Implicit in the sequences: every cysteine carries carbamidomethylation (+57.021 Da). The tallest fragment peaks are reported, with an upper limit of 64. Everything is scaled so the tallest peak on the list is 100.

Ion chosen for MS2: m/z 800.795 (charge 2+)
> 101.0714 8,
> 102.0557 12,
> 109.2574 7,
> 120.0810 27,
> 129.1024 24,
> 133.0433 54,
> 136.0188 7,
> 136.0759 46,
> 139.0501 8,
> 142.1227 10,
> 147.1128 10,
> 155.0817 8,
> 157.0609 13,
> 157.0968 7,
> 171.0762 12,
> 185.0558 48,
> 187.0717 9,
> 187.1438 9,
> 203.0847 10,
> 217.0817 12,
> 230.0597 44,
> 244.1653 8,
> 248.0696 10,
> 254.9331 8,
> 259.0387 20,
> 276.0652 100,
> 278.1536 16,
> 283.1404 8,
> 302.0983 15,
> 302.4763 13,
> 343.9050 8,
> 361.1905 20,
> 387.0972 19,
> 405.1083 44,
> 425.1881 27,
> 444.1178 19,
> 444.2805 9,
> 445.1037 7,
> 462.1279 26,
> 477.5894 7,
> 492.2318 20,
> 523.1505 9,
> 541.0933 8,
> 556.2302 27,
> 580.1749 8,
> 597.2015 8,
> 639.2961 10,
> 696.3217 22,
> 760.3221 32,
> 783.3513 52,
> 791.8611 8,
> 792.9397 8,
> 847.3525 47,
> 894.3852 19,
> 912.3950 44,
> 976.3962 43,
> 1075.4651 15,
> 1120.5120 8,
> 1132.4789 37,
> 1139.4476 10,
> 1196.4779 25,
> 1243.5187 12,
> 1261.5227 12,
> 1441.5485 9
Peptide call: CDEGYESGFMM[Oxidation]MK, fairly confident, 90%
Molecular formula: C65H97N15O24S4
Calculated monoisotopic mass: 1599.5714 Da
Backbone bonds with an ion: 10 of 12
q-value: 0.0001
Neutral mass: 1599.575 Da
Peak annotations: {"276.0652": "b2", "133.0433": "a1", "783.3513": "y7-CH4SO", "847.3525": "y7", "136.0759": "imm(Y)", "405.1083": "b3", "912.3950": "y8-CH4SO", "976.3962": "y8", "1132.4789": "y10-CH4SO", "760.3221": "y6", "425.1881": "y3", "556.2302": "y4", "120.0810": "imm(F)", "462.1279": "b4", "1196.4779": "y10", "129.1024": "y1-H2O", "696.3217": "y6-CH4SO", "361.1905": "y3-CH4SO", "492.2318": "y4-CH4SO", "387.0972": "b3-H2O", "444.1178": "b4-H2O", "278.1536": "y2", "302.0983": "internal-DEG", "1075.4651": "y9-CH4SO", "217.0817": "internal-ES", "1261.5227": "y11-CH4SO", "102.0557": "imm(E)", "147.1128": "y1", "1139.4476": "y9", "639.2961": "y5-CH4SO", "248.0696": "a2", "187.0717": "internal-EG"}

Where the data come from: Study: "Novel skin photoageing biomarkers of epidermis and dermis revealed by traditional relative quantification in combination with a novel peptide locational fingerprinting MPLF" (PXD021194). The biological source of the sample is Homo sapiens. The sample was digested using trypsin. The peptides were measured on Q Exactive.